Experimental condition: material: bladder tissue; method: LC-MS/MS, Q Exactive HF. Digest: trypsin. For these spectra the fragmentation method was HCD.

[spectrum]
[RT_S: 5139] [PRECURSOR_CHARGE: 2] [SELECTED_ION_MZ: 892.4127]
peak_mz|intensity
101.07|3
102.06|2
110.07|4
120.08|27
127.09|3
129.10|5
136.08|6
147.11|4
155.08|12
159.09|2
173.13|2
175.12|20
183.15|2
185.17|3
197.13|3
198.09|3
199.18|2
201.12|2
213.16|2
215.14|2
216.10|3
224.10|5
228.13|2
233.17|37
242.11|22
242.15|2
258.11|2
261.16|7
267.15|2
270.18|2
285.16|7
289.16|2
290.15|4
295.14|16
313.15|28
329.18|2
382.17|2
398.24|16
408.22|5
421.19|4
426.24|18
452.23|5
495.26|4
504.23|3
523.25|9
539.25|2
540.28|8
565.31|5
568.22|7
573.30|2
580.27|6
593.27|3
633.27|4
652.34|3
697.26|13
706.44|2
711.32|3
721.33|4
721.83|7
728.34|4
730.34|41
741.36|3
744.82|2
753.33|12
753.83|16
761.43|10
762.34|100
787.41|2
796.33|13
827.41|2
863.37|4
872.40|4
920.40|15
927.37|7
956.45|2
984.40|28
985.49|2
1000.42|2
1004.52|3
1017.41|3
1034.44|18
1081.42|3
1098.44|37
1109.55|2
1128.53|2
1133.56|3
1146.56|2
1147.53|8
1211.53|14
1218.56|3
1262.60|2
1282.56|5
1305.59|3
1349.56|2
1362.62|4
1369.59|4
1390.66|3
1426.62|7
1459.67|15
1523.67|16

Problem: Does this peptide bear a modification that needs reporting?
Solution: Yes, it carries oxidation on M13.

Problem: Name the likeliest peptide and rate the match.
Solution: FIPGSALNGMVEM[Oxidation]MDR (probable) / FIPGSALNGMVEMM[Oxidation]DR (unlikely)
Same sequence; the site is what is uncertain.

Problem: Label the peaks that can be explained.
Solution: 175.12 -> y_1, 290.15 -> y_2, 421.19 -> y_3, 568.22 -> y_4, 697.26 -> y_5, 796.33 -> y_6, 927.37 -> y_7, 984.40 -> y_8, 1098.44 -> y_9, 1211.53 -> y_10, 1282.56 -> y_11, 1369.59 -> y_12, 1426.62 -> y_13, 1523.67 -> y_14, 762.34 -> y_14^2, 261.16 -> b_2, 573.30 -> b_6, 504.23 -> y_4-64, 863.37 -> y_7-64, 920.40 -> y_8-64, 1034.44 -> y_9-64, 1081.42 -> y_9-17, 1147.53 -> y_10-64, 1218.56 -> y_11-64, 633.27 -> y_11-17^2, 1305.59 -> y_12-64, 1362.62 -> y_13-64, 1459.67 -> y_14-64, 730.34 -> y_14-64^2, 753.33 -> y_14-18^2, 753.83 -> y_14-17^2, 233.17 -> a_2, 127.09 -> int. PG-28, 155.08 -> int. PG, 198.09 -> int. GSA-18, 216.10 -> int. GSA, 224.10 -> int. PGS-18, 228.13 -> int. LN, 242.11 -> int. PGS, 285.16 -> int. LNG, 313.15 -> int. PGSA, 329.18 -> int. GSAL, 426.24 -> int. PGSAL, 540.28 -> int. PGSALN, 102.06 -> imm. E, 120.08 -> imm. F

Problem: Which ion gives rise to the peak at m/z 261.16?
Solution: m/z 261.16 is assigned as b_2, that is, the first 2 residues (FI), charge 1+.